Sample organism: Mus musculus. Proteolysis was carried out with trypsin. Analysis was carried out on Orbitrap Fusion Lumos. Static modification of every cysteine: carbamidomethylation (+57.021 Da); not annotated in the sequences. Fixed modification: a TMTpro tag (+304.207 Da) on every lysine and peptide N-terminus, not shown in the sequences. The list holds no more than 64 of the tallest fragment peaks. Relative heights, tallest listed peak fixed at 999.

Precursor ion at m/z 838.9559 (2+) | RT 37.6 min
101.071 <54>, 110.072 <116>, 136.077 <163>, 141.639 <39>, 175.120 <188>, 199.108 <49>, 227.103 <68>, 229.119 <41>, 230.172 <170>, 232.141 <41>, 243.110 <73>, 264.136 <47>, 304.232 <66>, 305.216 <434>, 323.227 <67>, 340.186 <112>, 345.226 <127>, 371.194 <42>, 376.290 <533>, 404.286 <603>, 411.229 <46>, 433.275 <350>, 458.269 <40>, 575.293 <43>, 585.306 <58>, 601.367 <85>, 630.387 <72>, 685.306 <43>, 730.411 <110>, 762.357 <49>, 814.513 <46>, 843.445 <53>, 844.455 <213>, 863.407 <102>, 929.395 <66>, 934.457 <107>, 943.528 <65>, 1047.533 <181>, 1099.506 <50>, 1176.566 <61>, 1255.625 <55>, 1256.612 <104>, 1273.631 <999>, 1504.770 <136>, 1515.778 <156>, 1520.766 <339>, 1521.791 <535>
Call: VPELATCQELGR
Confidence: very high, 99%
Modifications: only the fixed ones
Elemental formula: C65[13C]7H122N18[15N]2O23S
Mass error: +5.0 ppm
Intensity explained: 57%
Backbone bonds with an ion: 9 of 11
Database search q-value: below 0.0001
Measured neutral mass: 1675.897 Da
Residues the ladder does not order: C7-E9
Labelled peaks:
- y11, 1273.631
- b1, 404.286
- a1, 376.290
- cleaved tag, 305.216
- y1, 175.120
- y9, 1047.533
- y3, 345.226
- internal PEL, 340.186
- y8, 934.457
- y11-NH3, 1256.612
- y7, 863.407
- b3, 630.387
- internal PE, 227.103
- y10, 1176.566
- y5-NH3, 585.306
- y11-H2O, 1255.625
- imm(Q), 101.071
- internal PE-CO, 199.108
- y6, 762.357
- b5, 814.513
- internal PELA, 411.229
- internal QEL, 371.194
- y2, 232.141